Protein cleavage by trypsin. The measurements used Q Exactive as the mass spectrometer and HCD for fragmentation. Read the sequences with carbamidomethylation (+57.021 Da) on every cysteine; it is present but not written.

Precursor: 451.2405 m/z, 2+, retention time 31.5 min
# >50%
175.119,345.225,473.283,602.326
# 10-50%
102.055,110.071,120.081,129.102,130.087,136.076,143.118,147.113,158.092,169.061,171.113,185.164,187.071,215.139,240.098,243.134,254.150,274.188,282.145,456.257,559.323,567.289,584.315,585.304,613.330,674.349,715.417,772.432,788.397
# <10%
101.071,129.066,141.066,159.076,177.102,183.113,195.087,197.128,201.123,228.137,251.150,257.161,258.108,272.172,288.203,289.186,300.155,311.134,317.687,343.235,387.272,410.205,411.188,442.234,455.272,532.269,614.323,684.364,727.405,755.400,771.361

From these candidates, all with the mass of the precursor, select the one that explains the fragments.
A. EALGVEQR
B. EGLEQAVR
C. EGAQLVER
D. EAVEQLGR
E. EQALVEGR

Select B (EGLEQAVR). Count of matched b and y ions: 2 for A, 8 for B, 5 for C, 6 for D and 4 for E.

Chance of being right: 0.99
Ion assignments: {"175.119": "y1 +R", "274.188": "y2 +V", "345.225": "y3 +A", "473.283": "y4 +Q", "602.326": "y5 +E", "772.432": "y7 +GL", "187.071": "b2 +EG", "300.155": "b3 +L", "158.092": "y1-NH3", "257.161": "y2-NH3", "455.272": "y4-H2O", "456.257": "y4-NH3", "584.315": "y5-H2O", "585.304": "y5-NH3", "755.400": "y7-NH3", "169.061": "b2-H2O", "282.145": "b3-H2O", "411.188": "b4-H2O", "102.055": "a1", "159.076": "a2", "442.234": "precursor-H2O²⁺", "143.118": "int. GL-CO", "171.113": "int. GL", "215.139": "int. LE-CO", "240.098": "int. EQ-H2O", "243.134": "int. LE", "258.108": "int. EQ", "101.071": "imm Q"}